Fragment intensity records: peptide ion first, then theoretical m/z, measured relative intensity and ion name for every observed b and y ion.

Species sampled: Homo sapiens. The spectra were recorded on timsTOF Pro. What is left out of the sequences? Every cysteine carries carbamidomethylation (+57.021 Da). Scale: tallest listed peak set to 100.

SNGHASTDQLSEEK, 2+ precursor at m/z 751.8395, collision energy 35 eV
mz: 405.198, int: 91 = y3+ | mz: 467.200, int: 40 = b5+ | mz: 492.230, int: 42 = y4+ | mz: 554.232, int: 46 = b6+ | mz: 655.279, int: 55 = b7+ | mz: 770.306, int: 81 = b8+ | mz: 898.365, int: 59 = b9+ | mz: 949.447, int: 100 = y8+
mz: 1036.479, int: 74 = y9+ | mz: 1107.516, int: 32 = y10+

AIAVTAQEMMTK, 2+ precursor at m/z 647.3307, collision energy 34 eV
mz: 456.282, int: 100 = b5+ | mz: 510.241, int: 84 = y4+ | mz: 639.284, int: 41 = y5+ | mz: 767.343, int: 40 = y6+ | mz: 838.380, int: 79 = y7+ | mz: 939.427, int: 84 = y8+ | mz: 1038.496, int: 44 = y9+ | mz: 1109.533, int: 48 = y10+

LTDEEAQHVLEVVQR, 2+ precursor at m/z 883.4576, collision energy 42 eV
mz: 330.166, int: 85 = b3+ | mz: 501.314, int: 100 = y4+ | mz: 588.251, int: 70 = b5+ | mz: 630.357, int: 58 = y5+ | mz: 659.288, int: 40 = b6+ | mz: 743.441, int: 74 = y6+ | mz: 787.347, int: 23 = b7+ | mz: 842.509, int: 65 = y7+
mz: 924.406, int: 44 = b8+ | mz: 979.568, int: 45 = y8+ | mz: 1023.474, int: 38 = b9+ | mz: 1136.558, int: 36 = b10+ | mz: 1178.664, int: 11 = y10+